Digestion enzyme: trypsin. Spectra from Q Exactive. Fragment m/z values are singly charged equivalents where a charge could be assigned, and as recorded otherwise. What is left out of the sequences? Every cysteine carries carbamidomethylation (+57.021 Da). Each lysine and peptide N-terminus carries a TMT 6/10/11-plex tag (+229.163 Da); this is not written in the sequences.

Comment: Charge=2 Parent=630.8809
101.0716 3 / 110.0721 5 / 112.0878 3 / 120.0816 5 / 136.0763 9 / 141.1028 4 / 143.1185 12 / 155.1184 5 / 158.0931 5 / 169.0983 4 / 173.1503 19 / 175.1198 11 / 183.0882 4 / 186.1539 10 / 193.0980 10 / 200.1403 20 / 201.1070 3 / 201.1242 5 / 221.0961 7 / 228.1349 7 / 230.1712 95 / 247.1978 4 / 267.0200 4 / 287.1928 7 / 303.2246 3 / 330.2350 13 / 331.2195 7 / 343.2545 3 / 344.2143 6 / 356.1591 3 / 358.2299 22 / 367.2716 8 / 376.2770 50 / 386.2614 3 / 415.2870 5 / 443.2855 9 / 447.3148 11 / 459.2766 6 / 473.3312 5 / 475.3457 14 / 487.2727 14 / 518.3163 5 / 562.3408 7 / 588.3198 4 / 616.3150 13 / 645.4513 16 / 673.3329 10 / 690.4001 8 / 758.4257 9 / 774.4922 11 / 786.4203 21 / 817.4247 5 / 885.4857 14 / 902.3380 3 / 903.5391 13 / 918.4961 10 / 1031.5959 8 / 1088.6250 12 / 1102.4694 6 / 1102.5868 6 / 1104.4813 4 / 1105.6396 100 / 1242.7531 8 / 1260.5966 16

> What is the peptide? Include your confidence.
QEEGLVK
Chance of being right: 99%
Other contenders: nothing close

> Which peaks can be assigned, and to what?
- imm Q, 101.0716
- cleaved tag, 230.1712
- a1, 330.2350
- b1, 358.2299
- y1, 376.2770
- a2, 459.2766
- y2, 475.3457
- b2, 487.2727
- a3, 588.3198
- b3, 616.3150
- y4, 645.4513
- b4, 673.3329
- a5, 758.4257
- y5, 774.4922
- b5, 786.4203
- b6, 885.4857
- y6, 903.5391

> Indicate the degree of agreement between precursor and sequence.
m/z (calc) = 630.8818; error = -1.5 ppm.

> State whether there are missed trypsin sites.
Missed cleavages: none.

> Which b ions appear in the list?
b1, b2, b3, b4, b5 and b6.

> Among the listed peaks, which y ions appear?
y1, y2, y4, y5 and y6.